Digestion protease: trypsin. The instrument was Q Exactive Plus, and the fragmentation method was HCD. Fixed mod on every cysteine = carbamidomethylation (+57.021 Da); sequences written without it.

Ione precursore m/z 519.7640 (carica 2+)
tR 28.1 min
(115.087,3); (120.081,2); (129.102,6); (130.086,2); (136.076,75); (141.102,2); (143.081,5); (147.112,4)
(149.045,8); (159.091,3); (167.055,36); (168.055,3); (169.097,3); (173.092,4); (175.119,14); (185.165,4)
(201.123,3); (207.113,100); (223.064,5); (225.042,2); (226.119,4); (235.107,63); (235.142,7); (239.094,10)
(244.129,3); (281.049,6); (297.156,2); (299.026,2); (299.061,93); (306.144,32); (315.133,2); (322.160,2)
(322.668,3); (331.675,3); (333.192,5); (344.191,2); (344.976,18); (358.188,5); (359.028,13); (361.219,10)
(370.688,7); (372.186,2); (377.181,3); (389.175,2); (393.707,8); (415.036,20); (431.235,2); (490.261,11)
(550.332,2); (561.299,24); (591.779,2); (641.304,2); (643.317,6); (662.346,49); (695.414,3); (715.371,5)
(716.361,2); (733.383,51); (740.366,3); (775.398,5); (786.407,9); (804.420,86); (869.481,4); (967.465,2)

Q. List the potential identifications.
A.
#1 AYAATAESVR, probability 99%

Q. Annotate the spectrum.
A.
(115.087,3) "int(AA-28)"; (120.081,2) "?"; (129.102,6) "?"; (130.086,2) "?"; (136.076,75) "Imm-Y"; (141.102,2) "?"; (143.081,5) "int(AA)"; (147.112,4) "?"
(149.045,8) "?"; (159.091,3) "?"; (167.055,36) "?"; (168.055,3) "?"; (169.097,3) "?"; (173.092,4) "int(AT)"; (175.119,14) "y1"; (185.165,4) "?"
(201.123,3) "?"; (207.113,100) "a2"; (223.064,5) "?"; (225.042,2) "?"; (226.119,4) "int(AAT-18)"; (235.107,63) "b2"; (235.142,7) "?"; (239.094,10) "?"
(244.129,3) "int(AAT)"; (281.049,6) "?"; (297.156,2) "?"; (299.026,2) "?"; (299.061,93) "?"; (306.144,32) "b3"; (315.133,2) "?"; (322.160,2) "?"
(322.668,3) "y6-18(2+)"; (331.675,3) "y6(2+)"; (333.192,5) "?"; (344.191,2) "y3-17"; (344.976,18) "?"; (358.188,5) "y7-18(2+)"; (359.028,13) "?"; (361.219,10) "y3"
(370.688,7) "?"; (372.186,2) "?"; (377.181,3) "b4"; (389.175,2) "?"; (393.707,8) "y8-18(2+)"; (415.036,20) "?"; (431.235,2) "?"; (490.261,11) "y4"
(550.332,2) "?"; (561.299,24) "y5"; (591.779,2) "?"; (641.304,2) "?"; (643.317,6) "?"; (662.346,49) "y6"; (695.414,3) "?"; (715.371,5) "y7-18"
(716.361,2) "y7-17"; (733.383,51) "y7"; (740.366,3) "?"; (775.398,5) "?"; (786.407,9) "y8-18"; (804.420,86) "y8"; (869.481,4) "?"; (967.465,2) "?"

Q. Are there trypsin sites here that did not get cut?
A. It has none.

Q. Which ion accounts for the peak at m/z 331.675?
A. That's y6(2+) at m/z 331.675, in other words the last 6 residues (TAESVR), charge 2+.